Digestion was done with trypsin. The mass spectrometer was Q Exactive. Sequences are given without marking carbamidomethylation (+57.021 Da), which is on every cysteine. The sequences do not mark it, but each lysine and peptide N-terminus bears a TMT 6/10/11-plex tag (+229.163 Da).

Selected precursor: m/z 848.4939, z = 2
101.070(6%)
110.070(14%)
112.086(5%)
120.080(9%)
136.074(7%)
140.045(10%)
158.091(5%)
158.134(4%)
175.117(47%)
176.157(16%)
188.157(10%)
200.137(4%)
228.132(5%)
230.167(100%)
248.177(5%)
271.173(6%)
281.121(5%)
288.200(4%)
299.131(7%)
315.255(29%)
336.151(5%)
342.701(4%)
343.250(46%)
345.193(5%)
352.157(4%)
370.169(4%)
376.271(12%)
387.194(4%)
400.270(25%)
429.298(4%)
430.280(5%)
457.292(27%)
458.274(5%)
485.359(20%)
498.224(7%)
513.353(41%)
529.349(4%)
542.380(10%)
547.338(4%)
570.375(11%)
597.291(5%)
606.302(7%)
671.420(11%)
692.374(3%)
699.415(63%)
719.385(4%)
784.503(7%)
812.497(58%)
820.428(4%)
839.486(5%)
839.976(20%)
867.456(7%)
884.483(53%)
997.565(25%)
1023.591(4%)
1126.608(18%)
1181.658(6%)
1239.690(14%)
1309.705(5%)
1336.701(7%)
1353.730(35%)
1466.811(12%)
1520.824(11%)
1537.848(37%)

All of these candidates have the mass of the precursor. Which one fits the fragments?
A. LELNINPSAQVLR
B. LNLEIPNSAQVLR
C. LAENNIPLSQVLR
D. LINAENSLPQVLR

B - LNLEIPNSAQVLR.

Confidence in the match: 0.99
Matched peaks: 230.167 -> intact tag, 699.415 -> b4, 812.497 -> b5, 884.483 -> y8, 175.117 -> y1, 343.250 -> b1, 1353.730 -> y12, 315.255 -> a1, 457.292 -> b2, 997.565 -> y9, 839.976 -> parent-NH3 2+, 1126.608 -> y10, 1239.690 -> y11, 671.420 -> a4, 570.375 -> b3, 542.380 -> a3, 299.131 -> internal-PNS, 1336.701 -> y12-NH3, 784.503 -> a5, 867.456 -> y8-NH3, 498.224 -> internal-PNSAQ, 101.070 -> imm Q, 271.173 -> y2-NH3, 1181.658 -> b9, 158.091 -> y1-NH3, 112.086 -> imm R-NH3, 281.121 -> internal-PNS-H2O, 597.291 -> internal-PNSAQV, 839.486 -> parent-H2O 2+, 228.132 -> internal-NL, 1309.705 -> b10, 429.298 -> a2, 370.169 -> internal-PNSA, 1023.591 -> b7, 288.200 -> y2, 200.137 -> internal-NL-CO